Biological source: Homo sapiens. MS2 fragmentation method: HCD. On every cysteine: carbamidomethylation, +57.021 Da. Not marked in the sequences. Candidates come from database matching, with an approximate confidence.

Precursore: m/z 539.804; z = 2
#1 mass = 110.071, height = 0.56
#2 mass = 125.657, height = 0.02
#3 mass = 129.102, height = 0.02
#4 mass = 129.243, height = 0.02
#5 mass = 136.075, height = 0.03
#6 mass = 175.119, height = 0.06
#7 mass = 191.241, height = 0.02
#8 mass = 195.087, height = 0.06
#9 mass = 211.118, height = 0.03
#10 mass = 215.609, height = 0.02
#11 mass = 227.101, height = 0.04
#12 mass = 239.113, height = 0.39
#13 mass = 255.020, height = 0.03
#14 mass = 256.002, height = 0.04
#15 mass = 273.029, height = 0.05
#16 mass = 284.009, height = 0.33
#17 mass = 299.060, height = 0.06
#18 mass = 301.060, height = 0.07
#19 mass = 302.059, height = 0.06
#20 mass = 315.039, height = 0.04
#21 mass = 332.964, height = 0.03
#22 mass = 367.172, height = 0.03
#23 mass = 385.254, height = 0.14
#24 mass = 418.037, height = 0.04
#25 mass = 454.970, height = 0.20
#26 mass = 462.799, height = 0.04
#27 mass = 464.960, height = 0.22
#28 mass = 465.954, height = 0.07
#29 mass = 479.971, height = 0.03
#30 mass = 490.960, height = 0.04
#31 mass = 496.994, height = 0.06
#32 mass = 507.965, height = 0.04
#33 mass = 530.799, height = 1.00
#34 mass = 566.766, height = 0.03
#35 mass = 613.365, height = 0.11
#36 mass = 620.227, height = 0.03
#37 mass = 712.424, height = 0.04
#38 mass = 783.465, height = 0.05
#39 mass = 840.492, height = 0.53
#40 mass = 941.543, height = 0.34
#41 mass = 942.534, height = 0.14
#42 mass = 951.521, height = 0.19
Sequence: HTGAVVEPLR (firm, 99%)
Mods: none
Calculated monoisotopic mass: 1077.5931 Da
Explained intensity: 62%
Bond coverage: 7 of 9
Protein match: Oxidative stress-responsive serine-rich protein 1 (OSER1, Q9NX31)
Protein positions: 142-151
Species: Homo sapiens
Annotation: 175.119 -> y1, 385.254 -> y3, 613.365 -> y5, 712.424 -> y6, 783.465 -> y7, 840.492 -> y8, 941.543 -> y9, 239.113 -> b2, 367.172 -> b4, 211.118 -> a2, 530.799 -> precursor-H2O 2+, 227.101 -> int EP, 110.071 -> H immonium